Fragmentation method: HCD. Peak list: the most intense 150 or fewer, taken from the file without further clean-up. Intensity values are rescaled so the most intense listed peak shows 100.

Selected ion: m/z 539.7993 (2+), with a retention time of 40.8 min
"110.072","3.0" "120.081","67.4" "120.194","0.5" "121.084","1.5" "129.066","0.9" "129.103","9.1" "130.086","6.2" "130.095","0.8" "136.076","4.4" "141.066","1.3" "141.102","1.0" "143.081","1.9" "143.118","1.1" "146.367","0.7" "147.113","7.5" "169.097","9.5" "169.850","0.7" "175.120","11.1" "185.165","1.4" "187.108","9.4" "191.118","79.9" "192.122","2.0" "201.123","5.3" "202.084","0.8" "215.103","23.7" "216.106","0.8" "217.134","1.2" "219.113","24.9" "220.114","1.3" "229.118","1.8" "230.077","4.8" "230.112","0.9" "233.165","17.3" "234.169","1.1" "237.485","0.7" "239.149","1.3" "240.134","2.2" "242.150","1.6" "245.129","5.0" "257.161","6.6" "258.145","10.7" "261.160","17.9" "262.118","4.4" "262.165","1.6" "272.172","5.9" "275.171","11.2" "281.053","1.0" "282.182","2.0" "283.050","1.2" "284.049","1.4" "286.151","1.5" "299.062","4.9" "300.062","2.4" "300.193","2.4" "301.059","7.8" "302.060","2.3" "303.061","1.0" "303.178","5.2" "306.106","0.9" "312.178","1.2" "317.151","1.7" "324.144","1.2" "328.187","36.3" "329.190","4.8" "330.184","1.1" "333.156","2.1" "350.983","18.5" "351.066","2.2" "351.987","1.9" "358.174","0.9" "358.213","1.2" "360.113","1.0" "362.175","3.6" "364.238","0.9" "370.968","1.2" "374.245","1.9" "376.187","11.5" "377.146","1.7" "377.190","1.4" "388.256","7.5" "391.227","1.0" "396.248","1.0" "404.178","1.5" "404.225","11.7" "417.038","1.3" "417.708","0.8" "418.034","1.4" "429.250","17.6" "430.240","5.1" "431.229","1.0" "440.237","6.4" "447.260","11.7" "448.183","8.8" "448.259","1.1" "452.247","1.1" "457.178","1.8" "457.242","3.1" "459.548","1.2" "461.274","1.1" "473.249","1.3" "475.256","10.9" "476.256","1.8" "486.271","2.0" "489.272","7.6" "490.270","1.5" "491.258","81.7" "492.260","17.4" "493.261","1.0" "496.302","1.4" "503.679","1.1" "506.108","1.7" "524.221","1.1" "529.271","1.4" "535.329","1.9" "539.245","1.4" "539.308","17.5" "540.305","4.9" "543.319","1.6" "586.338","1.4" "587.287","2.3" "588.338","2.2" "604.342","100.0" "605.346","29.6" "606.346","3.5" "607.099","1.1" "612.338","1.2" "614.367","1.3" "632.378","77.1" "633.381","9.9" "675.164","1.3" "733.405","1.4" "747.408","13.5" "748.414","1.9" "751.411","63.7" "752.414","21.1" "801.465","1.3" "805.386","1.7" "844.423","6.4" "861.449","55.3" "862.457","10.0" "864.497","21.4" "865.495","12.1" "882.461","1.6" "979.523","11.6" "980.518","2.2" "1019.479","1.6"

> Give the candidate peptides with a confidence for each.
VDLFISTQR (prob. 0.99)

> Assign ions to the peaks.
175.120 (y_1) | 303.178 (y_2) | 404.225 (y_3) | 491.258 (y_4) | 604.342 (y_5) | 751.411 (y_6) | 864.497 (y_7) | 979.523 (y_8) | 215.103 (b_2) | 328.187 (b_3) | 475.256 (b_4) | 588.338 (b_5) | 286.151 (y_2-NH3) | 473.249 (y_4-H2O) | 733.405 (y_6-H2O) | 457.242 (b_4-H2O) | 187.108 (a_2) | 300.193 (a_3) | 447.260 (a_4) | 201.123 (internal IS) | 229.118 (internal DL) | 230.112 (internal TQ) | 233.165 (internal LF-CO) | 261.160 (internal LF) | 374.245 (internal LFI) | 376.187 (internal DLF) | 461.274 (internal LFIS) | 489.272 (internal DLFI) | 120.081 (F immonium) | 121.084 (F immonium+i) | 216.106 (b_2+i) | 234.169 (internal LF-CO+i) | 262.165 (internal LF+i) | 329.190 (b_3+i) | 377.190 (internal DLF+i) | 476.256 (b_4+i) | 492.260 (y_4+i) | 493.261 (y_4+2i) | 605.346 (y_5+i) | 606.346 (y_5+2i) | 752.414 (y_6+i) | 865.495 (y_7+i) | 980.518 (y_8+i)

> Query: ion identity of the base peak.
Peak at m/z 604.342, assigned y_5: the last 5 residues (ISTQR), charge 1+.

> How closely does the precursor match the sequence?
The error is +2.0 ppm relative to the theoretical m/z of 539.7982.